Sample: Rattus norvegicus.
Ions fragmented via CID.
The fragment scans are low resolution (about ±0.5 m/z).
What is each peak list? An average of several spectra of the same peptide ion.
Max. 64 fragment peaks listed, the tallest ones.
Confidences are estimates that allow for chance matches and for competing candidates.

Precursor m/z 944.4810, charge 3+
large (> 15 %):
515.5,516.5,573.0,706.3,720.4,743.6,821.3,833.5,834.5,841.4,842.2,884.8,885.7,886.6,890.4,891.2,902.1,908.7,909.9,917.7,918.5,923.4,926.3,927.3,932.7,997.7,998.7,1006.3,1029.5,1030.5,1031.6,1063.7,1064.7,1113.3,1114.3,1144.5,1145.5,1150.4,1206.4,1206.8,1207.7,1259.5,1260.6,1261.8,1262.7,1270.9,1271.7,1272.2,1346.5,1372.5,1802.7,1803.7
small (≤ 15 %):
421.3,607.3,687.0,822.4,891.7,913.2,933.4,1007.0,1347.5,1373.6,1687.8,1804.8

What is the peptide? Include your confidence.
YKEWVDQNSPVLLDDPVLC(+57.02)DVAKK
Certainty: confident

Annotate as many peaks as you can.
y9++: 515.5
y10++: 573.0
b4: 607.3
y12++: 687.0
b5: 706.3
y6: 720.4
y13++: 743.6
b6: 821.3
b6 M+1: 822.4
y7: 833.5
y7 M+1: 834.5
y15++: 841.4
b15++: 902.1
y17-NH3++ or y17-H2O++: 933.4
y18++: 1006.3
y9: 1029.5
y9 M+1: 1030.5
y19++: 1063.7
y20++: 1113.3
y10: 1144.5
y10 M+1: 1145.5
b9: 1150.4
y21++: 1206.4
y11: 1259.5
y11 M+1: 1260.6
y22++: 1270.9
b11: 1346.5
b11 M+1: 1347.5
y12: 1372.5
y12 M+1: 1373.6
b14: 1687.8
b15: 1802.7
b15 M+1: 1803.7

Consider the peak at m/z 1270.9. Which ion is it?
m/z 1270.9: y22++, the last 22 residues (EWVDQNSPVLLDDPVLCDVAKK), charge 2+.

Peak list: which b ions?
b4, b5, b6, b9, b11, b14 and b15.